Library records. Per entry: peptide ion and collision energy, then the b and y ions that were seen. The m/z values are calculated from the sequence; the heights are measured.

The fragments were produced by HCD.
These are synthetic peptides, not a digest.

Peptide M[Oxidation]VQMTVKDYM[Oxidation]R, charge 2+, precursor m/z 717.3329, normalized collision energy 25
175.119 68 y1
247.111 68 b2
375.170 67 b3
485.218 85 y3
506.210 32 b4
594.281 87 y9++
600.245 68 y4
728.340 71 y5
827.408 61 y6
928.456 100 y7
949.448 78 b8
1059.496 69 y8
1187.555 66 y9

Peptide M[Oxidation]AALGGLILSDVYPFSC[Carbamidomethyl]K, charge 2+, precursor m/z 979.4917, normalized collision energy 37
147.113 3 y1
219.080 70 b2
290.117 51 b3
307.143 16 y2
394.175 30 y3
403.201 4 b4
517.244 5 b6
541.244 9 y4
630.328 7 b7
638.297 100 y5
743.412 2 b8
801.360 23 y6
900.428 6 y7
1015.455 3 y8
1102.487 10 y9
1215.571 8 y10
1328.656 4 y11

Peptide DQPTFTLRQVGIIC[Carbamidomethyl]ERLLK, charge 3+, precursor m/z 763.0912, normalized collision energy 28
147.113 7 y1
244.093 39 b2
260.197 2 y2
442.193 2 b4
466.273 3 y7++
522.815 1 y8++
529.382 1 y4
551.326 2 y9++
622.325 2 b11++
678.867 2 b12++
742.940 2 y12++
799.482 3 y13++
818.455 6 y6
850.006 7 y14++
923.540 11 y15++
931.539 5 y7
974.064 10 y16++
1022.590 100 y17++
1071.080 3 b18++
1101.645 3 y9